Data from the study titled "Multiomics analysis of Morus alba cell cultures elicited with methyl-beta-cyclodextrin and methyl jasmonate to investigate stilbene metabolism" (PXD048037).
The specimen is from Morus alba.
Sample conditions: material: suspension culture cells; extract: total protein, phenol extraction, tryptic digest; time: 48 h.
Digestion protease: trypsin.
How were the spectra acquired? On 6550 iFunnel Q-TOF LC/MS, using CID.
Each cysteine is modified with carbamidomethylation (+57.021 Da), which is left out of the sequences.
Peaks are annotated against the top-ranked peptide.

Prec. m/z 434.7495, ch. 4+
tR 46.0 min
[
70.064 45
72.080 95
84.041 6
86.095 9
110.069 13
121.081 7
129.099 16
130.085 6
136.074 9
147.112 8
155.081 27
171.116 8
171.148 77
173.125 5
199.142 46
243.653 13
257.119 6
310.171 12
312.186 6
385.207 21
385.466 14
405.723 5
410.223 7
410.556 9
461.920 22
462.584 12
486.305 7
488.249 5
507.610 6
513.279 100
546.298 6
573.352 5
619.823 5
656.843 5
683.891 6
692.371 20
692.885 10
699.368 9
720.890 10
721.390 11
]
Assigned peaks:
147.11	y1
310.17	y2
546.30	y4
410.56	y10+++
692.37	y12++
461.92	y12+++
720.89	y13++
513.28	y14+++
385.21	y14++++
199.14	b2
130.09	y1-NH3
171.15	a2
155.08	internal PG
70.06	imm P
72.08	imm V
86.10	imm L/I
110.07	imm H
136.07	imm Y
721.39	y13++ M+1
Ranking:
- VVPGPGDKPMIVVHYK: probable
Modifications: none; Mass error: +11.4 ppm; Share of listed intensity explained: 77%; Bond coverage: 7 of 15; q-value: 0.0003; Protein: Heat shock cognate 70 kDa protein (L484_018080, W9R5S6); Position in protein: 97-112; Precursor neutral mass: 1734.969 Da; Residues whose order the peaks leave open: P5-G6, D7-V12, V13-H14